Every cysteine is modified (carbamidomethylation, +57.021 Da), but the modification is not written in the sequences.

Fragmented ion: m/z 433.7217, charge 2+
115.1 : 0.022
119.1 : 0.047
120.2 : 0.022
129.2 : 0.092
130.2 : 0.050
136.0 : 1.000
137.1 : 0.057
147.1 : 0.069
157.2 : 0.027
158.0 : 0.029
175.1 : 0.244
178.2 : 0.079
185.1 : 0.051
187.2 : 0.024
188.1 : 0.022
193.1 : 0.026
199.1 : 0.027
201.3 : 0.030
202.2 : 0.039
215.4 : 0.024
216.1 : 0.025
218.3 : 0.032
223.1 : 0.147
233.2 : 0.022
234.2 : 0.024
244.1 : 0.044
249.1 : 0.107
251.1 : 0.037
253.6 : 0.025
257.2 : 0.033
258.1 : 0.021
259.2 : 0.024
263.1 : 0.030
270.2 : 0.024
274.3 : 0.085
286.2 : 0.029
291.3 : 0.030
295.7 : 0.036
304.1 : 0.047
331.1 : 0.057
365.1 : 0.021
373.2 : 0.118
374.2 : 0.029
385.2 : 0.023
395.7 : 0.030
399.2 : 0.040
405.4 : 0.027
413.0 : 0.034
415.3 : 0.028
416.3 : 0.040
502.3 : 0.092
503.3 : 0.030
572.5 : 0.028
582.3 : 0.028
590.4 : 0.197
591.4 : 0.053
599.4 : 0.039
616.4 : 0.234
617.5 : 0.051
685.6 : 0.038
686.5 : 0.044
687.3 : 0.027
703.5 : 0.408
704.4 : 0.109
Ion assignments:
- y1+, 175.1
- y2+, 274.3
- y3+, 373.2
- y4+, 502.3
- y5+, 616.4
- y6+, 703.5
- b2+, 251.1
- b3+, 365.1
- y1-H2O+, 157.2
- y2-NH3+, 257.2
- y5-NH3+, 599.4
- b2-H2O+, 233.2
- a2+, 223.1
- y3+ 13C, 374.2
- y4+ 13C, 503.3
- y5+ 13C, 617.5
- y6+ 13C, 704.4
Putative peptide: YSNEVVR (99%)
Mods: none
Elemental formula: C37H59N11O13
Calculated mass: 865.4294 Da
Mass error: -0.6 ppm
Bonds covered: 6 of 6
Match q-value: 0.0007
Neutral mass: 865.429 Da
Order not shown by the fragments: none

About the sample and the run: Sampled organism(s): Buchnera aphidicola str. APS (Acyrthosiphon pisum). Recorded for this sample: strain: APS (symbiont of Acyrthosiphon pisum); material: Buchnera cells isolated from pea aphids; host: Acyrthosiphon pisum line LSR1, 4th instar. The digest was prepared with trypsin. The instrument was Orbitrap Fusion. Fragments were measured at unit resolution, so match them within 0.5 m/z.